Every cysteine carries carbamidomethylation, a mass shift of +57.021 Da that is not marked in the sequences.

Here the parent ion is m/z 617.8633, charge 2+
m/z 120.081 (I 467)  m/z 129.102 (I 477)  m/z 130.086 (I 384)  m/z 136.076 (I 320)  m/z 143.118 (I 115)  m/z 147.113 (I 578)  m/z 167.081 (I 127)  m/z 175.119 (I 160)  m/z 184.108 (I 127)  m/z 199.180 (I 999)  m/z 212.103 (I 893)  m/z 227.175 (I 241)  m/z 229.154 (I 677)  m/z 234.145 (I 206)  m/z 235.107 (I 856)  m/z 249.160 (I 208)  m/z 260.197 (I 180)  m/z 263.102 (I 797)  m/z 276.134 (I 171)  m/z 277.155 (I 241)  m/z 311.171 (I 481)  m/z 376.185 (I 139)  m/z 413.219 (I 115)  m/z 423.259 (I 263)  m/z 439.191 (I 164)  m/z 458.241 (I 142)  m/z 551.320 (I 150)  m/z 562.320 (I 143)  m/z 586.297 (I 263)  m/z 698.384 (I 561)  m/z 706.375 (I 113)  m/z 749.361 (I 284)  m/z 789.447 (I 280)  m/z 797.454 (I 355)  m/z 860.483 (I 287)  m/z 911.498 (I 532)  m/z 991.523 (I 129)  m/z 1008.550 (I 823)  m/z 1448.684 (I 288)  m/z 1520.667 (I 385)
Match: ILPNVFQYIK
Est. probability: 99%
Modified residues: none | Calculated monoisotopic mass: 1233.7121 Da | Matched intensity: 66% | Bond coverage: 8 of 9 | Cleavage: one end was not made by the enzyme | Order not shown by the fragments: none
Ion assignments: a2 199.180 | int(PN) 212.103 | y8 1008.550 | y1 147.113 | y5 698.384 | y7 911.498 | int(PNV) 311.171 | y1-18 129.102 | imm F 120.081 | y1-17 130.086 | y6 797.454 | imm Y 136.076 | int(PNVFQY) 749.361 | int(PNVFQ) 586.297 | y3 423.259 | b2 227.175 | int(YI) 277.155 | int(YI-28) 249.160 | y2 260.197 | int(FQ) 276.134 | y4 551.320 | int(PNVF) 458.241 | y8-17 991.523 | int(PN-28) 184.108

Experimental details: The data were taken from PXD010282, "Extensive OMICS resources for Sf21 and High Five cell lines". Species in the dataset: Spodoptera frugiperda and Trichoplusia ni. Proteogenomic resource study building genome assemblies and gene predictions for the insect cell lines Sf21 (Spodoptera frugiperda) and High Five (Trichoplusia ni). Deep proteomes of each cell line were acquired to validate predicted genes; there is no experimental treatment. Recorded for this sample: strain: Sf21; material: cells; extract: tryptic peptides, high pH reversed-phase prefractionated; method: MaxQuant Andromeda peak list, HCD FTMS. Digested with trypsin. The software merged each recognised isotope cluster into one peak at charge 1.